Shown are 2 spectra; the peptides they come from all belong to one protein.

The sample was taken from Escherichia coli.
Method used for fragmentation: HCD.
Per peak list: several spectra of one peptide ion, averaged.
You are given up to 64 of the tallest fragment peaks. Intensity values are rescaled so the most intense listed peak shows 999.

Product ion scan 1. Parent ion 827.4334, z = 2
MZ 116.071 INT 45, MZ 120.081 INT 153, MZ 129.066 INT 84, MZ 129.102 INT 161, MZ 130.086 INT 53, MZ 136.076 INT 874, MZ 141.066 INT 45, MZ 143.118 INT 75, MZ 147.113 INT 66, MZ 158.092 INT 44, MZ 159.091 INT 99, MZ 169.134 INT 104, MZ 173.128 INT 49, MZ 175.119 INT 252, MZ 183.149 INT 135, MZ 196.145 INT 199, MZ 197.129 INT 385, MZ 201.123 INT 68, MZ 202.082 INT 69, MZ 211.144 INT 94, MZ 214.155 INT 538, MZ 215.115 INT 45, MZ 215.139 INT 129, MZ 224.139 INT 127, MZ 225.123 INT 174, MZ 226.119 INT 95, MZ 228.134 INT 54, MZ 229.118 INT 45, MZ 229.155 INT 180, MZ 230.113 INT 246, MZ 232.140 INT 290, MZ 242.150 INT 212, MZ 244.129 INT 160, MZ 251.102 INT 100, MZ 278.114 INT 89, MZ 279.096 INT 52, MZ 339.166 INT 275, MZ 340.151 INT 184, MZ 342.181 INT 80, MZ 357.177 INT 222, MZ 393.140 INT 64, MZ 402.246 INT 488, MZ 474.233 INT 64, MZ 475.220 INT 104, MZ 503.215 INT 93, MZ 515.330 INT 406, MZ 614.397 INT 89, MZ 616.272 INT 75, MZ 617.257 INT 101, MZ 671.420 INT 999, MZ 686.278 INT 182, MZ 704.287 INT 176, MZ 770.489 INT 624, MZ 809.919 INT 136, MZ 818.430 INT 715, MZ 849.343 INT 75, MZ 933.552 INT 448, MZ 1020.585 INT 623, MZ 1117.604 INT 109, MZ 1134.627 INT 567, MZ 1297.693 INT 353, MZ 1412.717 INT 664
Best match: QLDYNSYVGVIGIGR, high
Explained peaks: y(7) = 671.420; imm(Y) = 136.076; precursor-H2O 2+ = 818.430; y(13) = 1412.717; y(8) = 770.489; y(10) = 1020.585; y(11) = 1134.627; a(2) = 214.155; y(4) = 402.246; y(9) = 933.552; y(5) = 515.330; y(12) = 1297.693; y(2) = 232.140; b(3)-H2O = 339.166; y(1) = 175.119; b(3) = 357.177; b(2) = 242.150; b(3)-NH3 = 340.151; b(6)-NH3 = 704.287; b(2)-NH3 = 225.123; b(2)-H2O = 224.139; y(11)-NH3 = 1117.604; b(5)-NH3 = 617.257; int SY = 251.102; b(4)-NH3 = 503.215; y(6) = 614.397; int YN = 278.114; b(5)-H2O = 616.272; int NS = 202.082; int LD-CO = 201.123; int DYN = 393.140; int GIG = 228.134; int DY = 279.096; y(2)-NH3 = 215.115; int LD = 229.118; y(1)-NH3 = 158.092

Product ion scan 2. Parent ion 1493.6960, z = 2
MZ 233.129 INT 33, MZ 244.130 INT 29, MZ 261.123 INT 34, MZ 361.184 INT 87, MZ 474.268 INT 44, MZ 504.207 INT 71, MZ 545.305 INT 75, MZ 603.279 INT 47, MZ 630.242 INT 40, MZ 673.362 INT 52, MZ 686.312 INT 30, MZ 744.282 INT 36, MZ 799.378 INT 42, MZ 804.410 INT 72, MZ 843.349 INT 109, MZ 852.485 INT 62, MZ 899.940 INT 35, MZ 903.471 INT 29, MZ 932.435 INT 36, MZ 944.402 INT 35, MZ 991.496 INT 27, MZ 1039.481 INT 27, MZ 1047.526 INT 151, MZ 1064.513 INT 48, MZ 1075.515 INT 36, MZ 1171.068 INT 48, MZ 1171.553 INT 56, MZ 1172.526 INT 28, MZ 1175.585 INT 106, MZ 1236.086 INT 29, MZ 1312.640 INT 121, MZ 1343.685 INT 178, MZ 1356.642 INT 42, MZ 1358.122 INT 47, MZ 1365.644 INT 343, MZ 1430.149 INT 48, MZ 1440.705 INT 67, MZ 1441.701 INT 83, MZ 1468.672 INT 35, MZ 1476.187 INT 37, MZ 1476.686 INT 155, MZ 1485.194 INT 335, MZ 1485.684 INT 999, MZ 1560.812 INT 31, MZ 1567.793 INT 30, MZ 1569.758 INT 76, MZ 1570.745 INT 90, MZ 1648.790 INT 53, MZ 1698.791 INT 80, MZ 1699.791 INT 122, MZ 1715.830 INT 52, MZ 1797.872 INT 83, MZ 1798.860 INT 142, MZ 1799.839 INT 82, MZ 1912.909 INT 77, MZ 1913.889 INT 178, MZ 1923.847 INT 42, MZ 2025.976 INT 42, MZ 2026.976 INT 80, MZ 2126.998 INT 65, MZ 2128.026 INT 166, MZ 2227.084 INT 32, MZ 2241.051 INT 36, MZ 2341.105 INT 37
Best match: QEPYENVTLDVEEQHQGSVMQALGER, high
Explained peaks: precursor-NH3 2+ isotope = 1485.684; precursor-NH3 2+ = 1485.194; y(10) = 1047.526; y(16) isotope = 1798.860; y(15) isotope = 1699.791; y(12) = 1312.640; b(7)-NH3 = 843.349; y(11) = 1175.585; y(14) isotope = 1570.745; y(3) = 361.184; y(13) isotope = 1441.701; y(16) = 1797.872; y(16) 2nd isotope = 1799.839; y(15) = 1698.791; y(18) isotope = 2026.976; y(17) = 1912.909; y(14) = 1569.758; y(5) = 545.305; y(7) = 804.410; int PYEN = 504.207; y(13) = 1440.705; y(19) = 2126.998; y(6) = 673.362; int PYENV = 603.279; y(4) = 474.268; y(24)-NH3 2+ = 1356.642; y(18) = 2025.976; b(5)-NH3 = 630.242; b(6)-NH3 = 744.282; b(8)-NH3 = 944.402; int GSV = 244.130; y(8) = 903.471; b(10)-NH3 = 1172.526

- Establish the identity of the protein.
  Large ribosomal subunit assembly factor BipA (bipA, P0DTT0).

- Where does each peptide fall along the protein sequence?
  QLDYNSYVGVIGIGR (211-225), QEPYENVTLDVEEQHQGSVMQALGER (397-422).

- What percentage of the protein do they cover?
  Sequence coverage: 41/607 residues, 7%.